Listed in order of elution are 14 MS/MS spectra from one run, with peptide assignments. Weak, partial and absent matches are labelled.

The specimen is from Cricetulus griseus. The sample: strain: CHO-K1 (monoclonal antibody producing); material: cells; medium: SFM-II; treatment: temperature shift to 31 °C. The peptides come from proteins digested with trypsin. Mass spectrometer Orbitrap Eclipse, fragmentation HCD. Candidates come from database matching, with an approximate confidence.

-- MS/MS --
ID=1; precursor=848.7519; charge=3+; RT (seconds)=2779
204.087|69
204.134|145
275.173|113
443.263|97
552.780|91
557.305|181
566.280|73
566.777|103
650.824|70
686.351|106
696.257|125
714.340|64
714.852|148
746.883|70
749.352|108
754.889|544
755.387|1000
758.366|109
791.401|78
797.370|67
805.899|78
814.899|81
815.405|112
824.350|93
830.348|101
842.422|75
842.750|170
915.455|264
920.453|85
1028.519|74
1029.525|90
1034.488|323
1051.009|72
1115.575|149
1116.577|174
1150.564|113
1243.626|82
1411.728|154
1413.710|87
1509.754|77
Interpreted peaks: y2 +GK (204.134), y3 +A (275.173), y5 +PA (443.263), y7 +GG (557.305), y8 +E (686.351), y10 +TQ (915.455), y11 +L (1028.519), y12 +S (1115.575), y13 +Q (1243.626), y15 +PA (1411.728), y16^2+ +P (754.889), b6 (696.257), b7 +K (824.350), b9 +PL (1034.488), b10^2+ +P (566.280), b13^2+ +PAQ (714.340), y9-NH3 (797.370), b14-NH3^2+ (749.352), b15-NH3^2+ (805.899), b17-NH3^2+ (920.453), prec-NH3^3+ (842.422), b10^2+ 13C (566.777), y16^2+ 13C (755.387), prec-NH3^3+ 13C (842.750), y11 13C (1029.525), y12 13C (1116.577)
Top hit: NEGHEEKPLPPAQSLTQEGGPAAGK with an M+2 precursor - 55%; alternatively NEGHEEKPLPPAQ[Deamidated]SLTQEGGPAAGK with an M+1 precursor - 40%

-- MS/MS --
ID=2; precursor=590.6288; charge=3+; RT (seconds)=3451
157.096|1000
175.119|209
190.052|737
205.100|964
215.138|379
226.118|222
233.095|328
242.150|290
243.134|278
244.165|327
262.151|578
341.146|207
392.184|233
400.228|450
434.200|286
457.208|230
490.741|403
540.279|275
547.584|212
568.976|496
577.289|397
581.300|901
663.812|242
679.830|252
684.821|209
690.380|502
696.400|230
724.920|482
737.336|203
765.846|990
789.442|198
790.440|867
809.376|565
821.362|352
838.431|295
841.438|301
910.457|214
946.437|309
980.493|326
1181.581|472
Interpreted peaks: y2 +PK (244.165), y7 (841.438), y10 +PQD (1181.581), b2 +TM (233.095), y4-H2O^2+ (242.150), b4-H2O (457.208), a2 (205.100)
Top hit: TMEIIPQDPENKEPK with an M+1 precursor - 60%

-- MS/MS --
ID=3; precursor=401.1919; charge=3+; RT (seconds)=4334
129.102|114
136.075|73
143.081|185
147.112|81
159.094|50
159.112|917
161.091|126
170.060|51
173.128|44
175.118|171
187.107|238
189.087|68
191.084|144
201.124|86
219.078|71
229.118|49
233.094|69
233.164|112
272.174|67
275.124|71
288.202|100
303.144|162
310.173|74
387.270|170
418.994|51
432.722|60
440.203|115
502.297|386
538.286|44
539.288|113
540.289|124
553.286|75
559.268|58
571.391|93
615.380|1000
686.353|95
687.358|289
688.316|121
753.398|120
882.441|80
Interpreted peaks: y2 +HF (303.144), y3 +H (440.203), y4 +I (553.286), y6 +SL (753.398), y7 +E (882.441), b2 +TS (189.087), y7-H2O^2+ (432.722), a2 (161.091)
Top hit: TSMESLIHHF - 90%

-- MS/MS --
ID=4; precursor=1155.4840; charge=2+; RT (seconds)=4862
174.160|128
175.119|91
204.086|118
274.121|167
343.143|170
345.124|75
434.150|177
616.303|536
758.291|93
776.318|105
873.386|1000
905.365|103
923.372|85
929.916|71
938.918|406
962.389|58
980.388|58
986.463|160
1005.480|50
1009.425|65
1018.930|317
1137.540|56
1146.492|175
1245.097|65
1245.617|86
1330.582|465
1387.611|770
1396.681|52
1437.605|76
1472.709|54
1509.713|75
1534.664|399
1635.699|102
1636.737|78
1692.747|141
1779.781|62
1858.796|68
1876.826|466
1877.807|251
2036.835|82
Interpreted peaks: y1 +R (175.119), y6 (616.303), y8 +PC[Carbamidomethyl] (873.386), y9 +L (986.463), y10 +C[Carbamidomethyl] (1146.492), y12 +PS (1330.582), y13 +G (1387.611), y15 +TF (1635.699), y16 +G (1692.747), y17 +S (1779.781), y18 +P (1876.826), y18^2+ (938.918), y19 +C[Carbamidomethyl] (2036.835), y19^2+ (1018.930), b2 +LC[Carbamidomethyl] (274.121), b3 +C[Carbamidomethyl] (434.150), b7 (776.318), b8 +F (923.372), b9 +G (980.388), b13 (1437.605), b14 +P (1534.664), y18-H2O (1858.796), y18-H2O^2+ (929.916), b7-H2O (758.291), b8-H2O (905.365), b9-H2O (962.389), internal-C[Carbamidomethyl]PS (345.124)
Top hit: LC[Carbamidomethyl]C[Carbamidomethyl]PSGTFGPSC[Carbamidomethyl]LPC[Carbamidomethyl]PGGTER - 99%

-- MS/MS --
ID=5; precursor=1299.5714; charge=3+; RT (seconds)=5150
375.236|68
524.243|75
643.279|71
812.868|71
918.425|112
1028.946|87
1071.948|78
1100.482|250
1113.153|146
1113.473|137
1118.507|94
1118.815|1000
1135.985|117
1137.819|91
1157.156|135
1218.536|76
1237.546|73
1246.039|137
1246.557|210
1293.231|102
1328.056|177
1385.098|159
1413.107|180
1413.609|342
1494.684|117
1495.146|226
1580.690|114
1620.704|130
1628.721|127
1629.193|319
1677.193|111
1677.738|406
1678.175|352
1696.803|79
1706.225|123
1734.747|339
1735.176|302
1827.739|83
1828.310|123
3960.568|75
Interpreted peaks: y3 +SLR (375.236), y15^2+ (918.425), y19^2+ (1100.482), y20^2+ +A (1135.985), y22^2+ +GY (1246.039), y24^2+ +N[Deamidated]Y (1385.098), y25^2+ +G (1413.609), y26^2+ +Y (1495.146), y28^2+ +GN (1580.690), y29^2+ +P (1629.193), y30^2+ +P (1677.738), y31^2+ +G (1706.225), y32^2+ +G (1734.747), y34^2+ +GE (1827.739), y22-NH3^2+ (1237.546), y29-NH3^2+ (1620.704), b7-H2O (524.243), prec-H2O^3+ (1293.231)
Top hit: AGLGEGGPPGNYGN[Deamidated]YGYAGSGYNAC[Carbamidomethyl]EEENDRLTESLR with an M+1 precursor - 80%; alternatively AGLGEGGPPGN[Deamidated]YGNYGYAGSGYNAC[Carbamidomethyl]EEENDRLTESLR with an M+1 precursor - 5%

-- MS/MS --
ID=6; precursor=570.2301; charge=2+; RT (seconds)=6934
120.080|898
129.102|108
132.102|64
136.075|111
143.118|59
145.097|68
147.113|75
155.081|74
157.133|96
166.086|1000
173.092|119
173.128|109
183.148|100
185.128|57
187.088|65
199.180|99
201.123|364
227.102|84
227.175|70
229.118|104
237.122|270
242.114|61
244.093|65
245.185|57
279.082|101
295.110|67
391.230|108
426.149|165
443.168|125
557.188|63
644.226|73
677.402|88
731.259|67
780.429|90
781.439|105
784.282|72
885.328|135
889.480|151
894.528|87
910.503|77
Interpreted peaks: y1 +F (166.086), y2 +A (237.122), b2 +M[Oxidation]M (279.082), b3 +F (426.149), b4 +M (557.188), b5 +S (644.226), b6 +S (731.259), b7-H2O (784.282), b8-H2O (885.328), internal-AT-CO (145.097), internal-AT-H2O (155.081), internal-AT (173.092), immonium F (120.080)
Top hit: M[Oxidation]MFMSSATAF - 60%; alternatively MM[Oxidation]FMSSATAF - 35%

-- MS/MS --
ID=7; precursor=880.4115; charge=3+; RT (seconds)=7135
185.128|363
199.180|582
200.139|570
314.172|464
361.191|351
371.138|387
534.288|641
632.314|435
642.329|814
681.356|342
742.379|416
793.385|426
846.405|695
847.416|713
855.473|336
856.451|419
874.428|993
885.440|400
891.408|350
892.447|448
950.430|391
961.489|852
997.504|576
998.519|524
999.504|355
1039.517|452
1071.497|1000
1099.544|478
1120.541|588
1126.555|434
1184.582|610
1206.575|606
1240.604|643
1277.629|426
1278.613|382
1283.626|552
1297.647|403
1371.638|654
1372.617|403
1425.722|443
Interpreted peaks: y7 (885.440), y9 +GE (1071.497), y10 +L (1184.582), y11 +L (1297.647), y12 +Q (1425.722), y17^2+ (961.489), b3-NH3 (371.138), a2 (200.139)
Top hit: QVC[Carbamidomethyl]EEAPDNAVQLLGELMNQSHR with an M+1 precursor - 65%; alternatively Q[Deamidated]VC[Carbamidomethyl]EEAPDNAVQLLGELMNQSHR - 20%; alternatively QVC[Carbamidomethyl]EEAPDN[Deamidated]AVQLLGELMNQSHR - 5%

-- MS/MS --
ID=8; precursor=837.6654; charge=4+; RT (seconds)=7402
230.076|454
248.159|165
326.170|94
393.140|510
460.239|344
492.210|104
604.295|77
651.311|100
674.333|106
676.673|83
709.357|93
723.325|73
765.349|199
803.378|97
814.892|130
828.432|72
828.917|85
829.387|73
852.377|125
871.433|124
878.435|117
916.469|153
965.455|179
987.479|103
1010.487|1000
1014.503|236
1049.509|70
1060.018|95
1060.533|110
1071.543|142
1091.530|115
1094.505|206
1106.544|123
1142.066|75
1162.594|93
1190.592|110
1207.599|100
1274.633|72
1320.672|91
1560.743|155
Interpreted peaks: y6 (723.325), y7 +E (852.377), y8 +L (965.455), y9 +E (1094.505), y10 +L (1207.599), y10^2+ (604.295), y11 +L (1320.672), b15^2+ (814.892), b16^2+ +I (871.433), b19^2+ +SQA (1014.503), b19^3+ (676.673), b11-H2O (1190.592)
Top hit: IVKPN[Deamidated]GEKPDEFESGISQALLELEM[Oxidation]NSDLK - 90%

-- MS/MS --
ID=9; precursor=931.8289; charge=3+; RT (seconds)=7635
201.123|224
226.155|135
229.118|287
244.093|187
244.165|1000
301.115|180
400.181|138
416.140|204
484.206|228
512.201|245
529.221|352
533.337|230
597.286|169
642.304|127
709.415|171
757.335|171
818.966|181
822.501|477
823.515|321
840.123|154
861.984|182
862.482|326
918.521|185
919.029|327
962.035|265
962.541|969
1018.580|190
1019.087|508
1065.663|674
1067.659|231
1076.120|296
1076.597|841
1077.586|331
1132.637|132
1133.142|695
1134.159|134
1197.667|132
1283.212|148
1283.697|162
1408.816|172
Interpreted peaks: y2 +PK (244.165), y10 (1065.663), y10^2+ (533.337), y13 +N[Deamidated]EV (1408.816), y15^2+ +DL (818.966), y16^2+ +S (862.482), y17^2+ +L (919.029), y18^2+ +S (962.541), y19^2+ +L (1019.087), y20^2+ +D (1076.597), y21^2+ +L (1133.142), y22^2+ +E (1197.667), y24^2+ +GN (1283.212), b2 +LD (229.118), b4 +GN (400.181), b5 +E (529.221), b6 +L (642.304), b7 +D (757.335), y2-H2O (226.155), b5-NH3 (512.201), a2 (201.123), internal-NE (244.093), internal-GNE (301.115)
Top hit: LDGNELDLSLSDLN[Deamidated]EVPVKELAALPK - 85%

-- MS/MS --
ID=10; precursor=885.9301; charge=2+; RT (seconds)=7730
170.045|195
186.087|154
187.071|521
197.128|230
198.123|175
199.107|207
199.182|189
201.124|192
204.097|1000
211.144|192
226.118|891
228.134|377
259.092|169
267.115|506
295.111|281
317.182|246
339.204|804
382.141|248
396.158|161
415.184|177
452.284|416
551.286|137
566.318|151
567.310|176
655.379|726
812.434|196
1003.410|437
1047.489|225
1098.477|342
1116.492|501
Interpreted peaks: y2 +NA (204.097), y3 +I (317.182), y6 +PQL (655.379), b2 +MY (295.111), b3 +S (382.141), b8 (1003.410), b9 +L (1116.492), y2-H2O (186.087), y2-NH3 (187.071), b9-H2O (1098.477), a2 (267.115), internal-PQ-CO (198.123), internal-VT (201.124), internal-LP (211.144), internal-PQ (226.118), internal-IN (228.134), internal-EE (259.092), internal-LPQ (339.204), internal-LPQL (452.284)
Top hit: MYSYVTEELPQLINA - 90%

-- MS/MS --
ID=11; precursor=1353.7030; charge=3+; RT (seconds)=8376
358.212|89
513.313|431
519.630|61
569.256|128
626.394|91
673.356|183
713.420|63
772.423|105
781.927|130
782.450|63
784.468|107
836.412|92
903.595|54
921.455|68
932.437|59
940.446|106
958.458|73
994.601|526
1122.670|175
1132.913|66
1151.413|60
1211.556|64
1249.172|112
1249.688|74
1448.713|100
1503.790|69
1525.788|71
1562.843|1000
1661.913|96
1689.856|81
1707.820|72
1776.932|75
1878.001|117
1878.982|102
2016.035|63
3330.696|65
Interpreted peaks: y5 (513.313), y6 +L (626.394), y7 +S (713.420), y8 +A (784.468), y10 +PI (994.601), y11 +Q (1122.670), y15 (1562.843), y15^2+ (781.927), y16 +V (1661.913), y17 +D (1776.932), y18 +T (1878.001), y23^2+ (1249.172), b14 (1448.713), b9-H2O (958.458), b16-NH3 (1707.820), internal-PIF (358.212), internal-PDDIQ (569.256), internal-PIFVTD (673.356)
Top hit: TWQTSASTISASNLIYPIFVTDVPDDIQPIASLPGIAR with an M+1 precursor - 85%

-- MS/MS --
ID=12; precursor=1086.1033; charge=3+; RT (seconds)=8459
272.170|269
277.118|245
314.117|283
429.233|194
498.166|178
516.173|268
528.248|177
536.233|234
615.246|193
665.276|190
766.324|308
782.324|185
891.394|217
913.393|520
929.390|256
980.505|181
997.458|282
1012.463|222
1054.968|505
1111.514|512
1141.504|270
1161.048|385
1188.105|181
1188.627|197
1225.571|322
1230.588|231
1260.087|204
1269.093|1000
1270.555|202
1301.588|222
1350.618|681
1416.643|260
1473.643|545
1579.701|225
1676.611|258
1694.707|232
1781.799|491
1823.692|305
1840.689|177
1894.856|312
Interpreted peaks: y4 (536.233), y5 +E (665.276), y6 +T (766.324), y7 +F (913.393), y8 +V (1012.463), y9 +E (1141.504), y10 +E (1270.555), b3 +C[Pyro-carbamidomethyl]AV (314.117), b5 +SD (516.173), b6 +V (615.246), b5-H2O (498.166)
Top hit: C[Pyro-carbamidomethyl]AVSDVEM[Oxidation]QEHYDEFFEEVFTEMEEK - 40%

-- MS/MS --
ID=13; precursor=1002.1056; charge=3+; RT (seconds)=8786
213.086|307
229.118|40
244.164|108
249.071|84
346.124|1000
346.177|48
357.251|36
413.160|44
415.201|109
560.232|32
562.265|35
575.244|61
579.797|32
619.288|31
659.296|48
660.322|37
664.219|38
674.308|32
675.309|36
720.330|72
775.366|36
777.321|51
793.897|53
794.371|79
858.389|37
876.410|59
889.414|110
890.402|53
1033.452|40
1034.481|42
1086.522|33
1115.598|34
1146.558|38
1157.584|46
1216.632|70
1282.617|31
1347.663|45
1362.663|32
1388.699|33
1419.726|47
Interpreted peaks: y2 +DD (249.071), y3 +P (346.124), b2 +DI (229.118), b3 +W (415.201), b4 +F (562.265), b5 +G (619.288), b6 +T (720.330), internal-PD (213.086), internal-PEGEF (560.232)
Top hit: DIWFGTPEGEFVSMGVISDGNSYGIPDD - 90%

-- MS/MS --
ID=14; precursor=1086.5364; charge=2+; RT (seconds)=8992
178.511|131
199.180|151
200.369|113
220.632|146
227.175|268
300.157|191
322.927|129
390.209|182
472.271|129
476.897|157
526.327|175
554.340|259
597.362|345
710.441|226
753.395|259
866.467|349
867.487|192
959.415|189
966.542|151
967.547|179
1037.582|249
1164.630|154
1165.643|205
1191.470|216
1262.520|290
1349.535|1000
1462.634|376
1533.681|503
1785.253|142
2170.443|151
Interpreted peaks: y7 (959.415), y9 +CE (1191.470), y10 +A (1262.520), y11 +S (1349.535), y12 +I (1462.634), y13 +A (1533.681), b2 +LL (227.175), b5 +IAD (526.327), b7 +LA (710.441), a2 (199.180), internal-IAD (300.157)
Top hit: LLIADLAISACEFMFEETR - 90%